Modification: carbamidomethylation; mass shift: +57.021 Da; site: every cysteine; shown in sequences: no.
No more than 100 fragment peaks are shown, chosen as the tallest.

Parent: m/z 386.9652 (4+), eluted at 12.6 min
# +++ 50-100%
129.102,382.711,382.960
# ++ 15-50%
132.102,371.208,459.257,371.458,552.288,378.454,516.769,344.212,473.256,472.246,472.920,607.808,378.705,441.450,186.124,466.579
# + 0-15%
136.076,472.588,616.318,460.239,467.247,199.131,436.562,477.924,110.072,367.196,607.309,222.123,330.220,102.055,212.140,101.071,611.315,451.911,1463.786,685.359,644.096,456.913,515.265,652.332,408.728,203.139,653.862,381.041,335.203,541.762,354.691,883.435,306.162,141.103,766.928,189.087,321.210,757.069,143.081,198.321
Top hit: KGKQAN(deam)TEERKAAL
Posterior probability: 99%
Formula: C64H113N21O23
Precursor mass error: -0.1 ppm
Share of listed intensity explained: 46%
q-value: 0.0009
Species: Homo sapiens
Precursor neutral mass: 1543.832 Da
Stretches of unproven order: E9-A12
Assigned peaks: [(101.071, "Imm-Q"), (102.055, "Imm-E"), (132.102, "y1"), (186.124, "b2"), (203.139, "y2"), (306.162, "b6-NH3(2+)"), (335.203, "y6-H2O(2+)"), (344.212, "y6(2+)"), (382.711, "p-NH3(4+)"), (382.960, "p-NH3(4+) iso1"), (408.728, "y7(2+)"), (459.257, "y8(2+)"), (472.920, "y13(3+)"), (473.256, "y13(3+) iso1"), (516.769, "y9(2+)"), (552.288, "y10(2+)"), (607.309, "y11-H2O(2+)"), (607.808, "y11-NH3(2+)"), (611.315, "b6-NH3"), (616.318, "y11(2+)")]

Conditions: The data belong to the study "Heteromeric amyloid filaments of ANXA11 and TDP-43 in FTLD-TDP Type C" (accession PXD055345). The specimen is from Homo sapiens. Experimental condition: material: prefrontal cortex, sarkosyl-insoluble filament extract; clinical group: FTLD-TDP type C; extract: sarkosyl-insoluble, chymotrypsin digest; fraction: 5. Digestion protease: chymotrypsin. Instrument: Q Exactive Plus (fragmentation by HCD).